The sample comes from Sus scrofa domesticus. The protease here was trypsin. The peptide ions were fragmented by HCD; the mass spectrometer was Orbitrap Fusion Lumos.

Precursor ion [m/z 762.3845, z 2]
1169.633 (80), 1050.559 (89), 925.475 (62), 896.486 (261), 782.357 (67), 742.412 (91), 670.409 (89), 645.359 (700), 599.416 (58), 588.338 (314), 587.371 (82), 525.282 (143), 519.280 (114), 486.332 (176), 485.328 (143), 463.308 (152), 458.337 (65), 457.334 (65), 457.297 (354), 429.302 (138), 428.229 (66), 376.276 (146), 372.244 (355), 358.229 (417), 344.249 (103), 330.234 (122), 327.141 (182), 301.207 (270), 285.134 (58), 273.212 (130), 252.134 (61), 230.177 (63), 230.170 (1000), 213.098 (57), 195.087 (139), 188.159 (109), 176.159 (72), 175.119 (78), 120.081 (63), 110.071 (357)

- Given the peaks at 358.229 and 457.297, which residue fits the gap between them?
  The distance between the peaks is 99.068, which fits the residue mass of valine (V), 99.068.

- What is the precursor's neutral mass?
  Subtract 1.00728 from the m/z and multiply the result by 2: 1522.754 Da.

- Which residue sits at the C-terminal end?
  Asparagine, written N.

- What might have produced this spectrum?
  {"[+229.1629]-QVMGPPGPGFHGN": "confident"}

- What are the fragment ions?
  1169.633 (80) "?", 1050.559 (89) "b9", 925.475 (62) "?", 896.486 (261) "b7", 782.357 (67) "y8", 742.412 (91) "b5", 670.409 (89) "?", 645.359 (700) "b4", 599.416 (58) "?", 588.338 (314) "b3", 587.371 (82) "?", 525.282 (143) "?", 519.280 (114) "?", 486.332 (176) "?", 485.328 (143) "?", 463.308 (152) "?", 458.337 (65) "?", 457.334 (65) "?", 457.297 (354) "b2", 429.302 (138) "a2", 428.229 (66) "?", 376.276 (146) "?", 372.244 (355) "?", 358.229 (417) "b1", 344.249 (103) "?", 330.234 (122) "a1", 327.141 (182) "y3", 301.207 (270) "?", 285.134 (58) "int FH", 273.212 (130) "?", 252.134 (61) "int GPP", 230.177 (63) "?", 230.170 (1000) "intact tag", 213.098 (57) "?", 195.087 (139) "int HG", 188.159 (109) "?", 176.159 (72) "?", 175.119 (78) "?", 120.081 (63) "immonium F", 110.071 (357) "immonium H"

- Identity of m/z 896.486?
  m/z 896.486 represents b7, namely the first 7 residues (QVMGPPG), charge 1+.